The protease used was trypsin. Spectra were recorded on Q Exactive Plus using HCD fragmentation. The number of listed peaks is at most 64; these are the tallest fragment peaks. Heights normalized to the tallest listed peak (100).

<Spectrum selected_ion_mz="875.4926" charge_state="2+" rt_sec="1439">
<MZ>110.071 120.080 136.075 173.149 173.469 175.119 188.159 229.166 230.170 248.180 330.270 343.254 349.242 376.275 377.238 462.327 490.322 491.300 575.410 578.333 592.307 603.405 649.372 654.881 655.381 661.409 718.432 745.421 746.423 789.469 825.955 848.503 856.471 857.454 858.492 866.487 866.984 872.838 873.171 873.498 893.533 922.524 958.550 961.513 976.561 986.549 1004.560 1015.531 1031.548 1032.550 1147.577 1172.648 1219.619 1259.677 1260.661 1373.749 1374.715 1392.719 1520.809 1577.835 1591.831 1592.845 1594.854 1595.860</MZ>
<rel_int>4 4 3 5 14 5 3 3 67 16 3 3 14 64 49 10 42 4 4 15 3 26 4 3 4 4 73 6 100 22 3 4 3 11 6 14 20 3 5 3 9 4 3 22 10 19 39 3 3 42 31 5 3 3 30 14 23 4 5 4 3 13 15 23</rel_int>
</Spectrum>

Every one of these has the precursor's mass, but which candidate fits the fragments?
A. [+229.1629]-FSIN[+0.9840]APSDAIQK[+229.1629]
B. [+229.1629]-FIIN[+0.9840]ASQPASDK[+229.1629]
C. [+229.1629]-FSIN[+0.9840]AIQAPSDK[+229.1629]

Choice B, [+229.1629]-FIIN[+0.9840]ASQPASDK[+229.1629]. The b and y ions that match come to 4 for A, 19 for B and 10 for C.

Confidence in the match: high
Identified fragments: 746.423: y5, 718.432: b4, 230.170: tag ion, 376.275: y1, 377.238: b1, 1032.550: y8, 490.322: b2, 1004.560: b7, 1147.577: y9, 1260.661: y10, 603.405: b3, 1374.715: b11, 961.513: y7, 789.469: b5, 866.984: precursor-NH3^2+, 986.549: b7-H2O, 578.333: y3, 1373.749: y11, 349.242: a1, 866.487: precursor-H2O^2+, 857.454: y6-NH3, 462.327: a2, 976.561: a7, 858.492: b6-H2O, 1172.648: b9, 120.080: imm. F, 491.300: y2, 649.372: y4, 575.410: a3, 1259.677: b10, 856.471: y6-H2O, 1015.531: y8-NH3